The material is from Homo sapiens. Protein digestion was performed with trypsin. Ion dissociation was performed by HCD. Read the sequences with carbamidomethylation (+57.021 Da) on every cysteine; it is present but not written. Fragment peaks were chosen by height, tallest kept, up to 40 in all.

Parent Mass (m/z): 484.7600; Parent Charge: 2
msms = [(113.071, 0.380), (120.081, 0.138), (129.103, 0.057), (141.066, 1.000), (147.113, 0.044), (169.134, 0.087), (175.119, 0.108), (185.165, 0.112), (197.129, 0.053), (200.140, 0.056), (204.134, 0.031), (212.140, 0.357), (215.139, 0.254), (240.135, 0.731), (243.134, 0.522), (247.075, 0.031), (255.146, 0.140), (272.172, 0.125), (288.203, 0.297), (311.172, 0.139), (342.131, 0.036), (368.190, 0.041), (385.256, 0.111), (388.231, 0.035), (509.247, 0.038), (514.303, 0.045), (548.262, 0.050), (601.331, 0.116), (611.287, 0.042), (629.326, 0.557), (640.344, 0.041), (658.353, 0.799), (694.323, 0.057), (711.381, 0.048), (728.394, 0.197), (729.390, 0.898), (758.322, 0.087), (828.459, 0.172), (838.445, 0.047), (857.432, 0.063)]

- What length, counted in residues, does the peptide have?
  It contains 9 residues.

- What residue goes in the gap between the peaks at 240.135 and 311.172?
  Here the gap is 71.037, a match for alanine (A) with its residue mass of 71.037.

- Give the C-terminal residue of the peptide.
  Arginine, R.

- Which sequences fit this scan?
  1. [Carbamyl]-PVAGSELPR | fairly confident, 90%

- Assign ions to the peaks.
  {"a1": 113.07, "b1": 141.07, "y1": 175.12, "a2": 212.14, "int(EL-CO)": 215.14, "b2": 240.14, "int(EL)": 243.13, "y2-NH3": 255.15, "y2": 272.17, "b3": 311.17, "b4": 368.19, "y3": 385.26, "y4": 514.30, "y5": 601.33, "y6-H2O": 640.34, "y6": 658.35, "y7-H2O": 711.38, "y7": 729.39, "y8": 828.46}

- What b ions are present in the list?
  b1, b2, b3 and b4.